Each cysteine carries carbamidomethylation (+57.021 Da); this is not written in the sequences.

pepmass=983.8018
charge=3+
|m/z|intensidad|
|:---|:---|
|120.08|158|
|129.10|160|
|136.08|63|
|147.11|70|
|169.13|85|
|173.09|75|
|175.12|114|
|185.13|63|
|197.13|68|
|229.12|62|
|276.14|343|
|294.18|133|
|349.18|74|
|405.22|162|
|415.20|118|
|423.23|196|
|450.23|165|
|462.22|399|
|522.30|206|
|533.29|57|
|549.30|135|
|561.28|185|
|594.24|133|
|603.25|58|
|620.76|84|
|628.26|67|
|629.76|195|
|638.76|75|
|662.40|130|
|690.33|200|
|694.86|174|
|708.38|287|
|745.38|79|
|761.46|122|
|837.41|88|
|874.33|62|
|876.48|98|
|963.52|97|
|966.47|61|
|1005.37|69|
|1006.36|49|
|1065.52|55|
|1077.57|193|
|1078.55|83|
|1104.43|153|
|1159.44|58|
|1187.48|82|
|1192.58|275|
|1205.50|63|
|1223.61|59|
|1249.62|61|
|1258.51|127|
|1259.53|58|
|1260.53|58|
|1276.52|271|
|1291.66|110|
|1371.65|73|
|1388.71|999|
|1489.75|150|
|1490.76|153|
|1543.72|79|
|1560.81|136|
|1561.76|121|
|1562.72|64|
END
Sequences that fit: {"GTMCAHTDMVTAIATPVDNSDVIVTSSR": 0.99}
Elemental formula: C120H201N35O45S3
Calculated mass: 2948.3678 Da
Explained intensity: 54%
Backbone bonds with an ion: 18 of 27
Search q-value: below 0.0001
Taxon: Arabidopsis thaliana
Peaks accounted for: 175.12 y_1 | 349.18 y_3 | 450.23 y_4 | 549.30 y_5 | 761.46 y_7 | 876.48 y_8 | 963.52 y_9 | 1077.57 y_10 | 1192.58 y_11 | 1291.66 y_12 | 1388.71 y_13 | 694.86 y_13++ | 1489.75 y_14 | 745.38 y_14++ | 1560.81 y_15 | 874.33 b_8 | 1005.37 b_9 | 1104.43 b_10 | 1205.50 b_11 | 603.25 b_11++ | 1276.52 b_12 | 638.76 b_12++ | 1187.48 b_11-H2O | 594.24 b_11-H2O++ | 1258.51 b_12-H2O | 629.76 b_12-H2O++ | 169.13 int(PV-CO) | 173.09 int(TA) | 185.13 int(AI) | 197.13 int(PV) | 628.26 int(PVDNSD) | 1490.76 y_14 13C

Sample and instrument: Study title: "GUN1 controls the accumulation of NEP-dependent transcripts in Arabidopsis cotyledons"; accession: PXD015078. Material from Arabidopsis thaliana was analysed. Sample conditions: strain: Col-0; genotype: wild type; material: seedlings (cotyledons); treatment: lincomycin; time: 6 days after sowing; extract: soluble protein fraction. Digestion: trypsin. The instrument used was Q Exactive.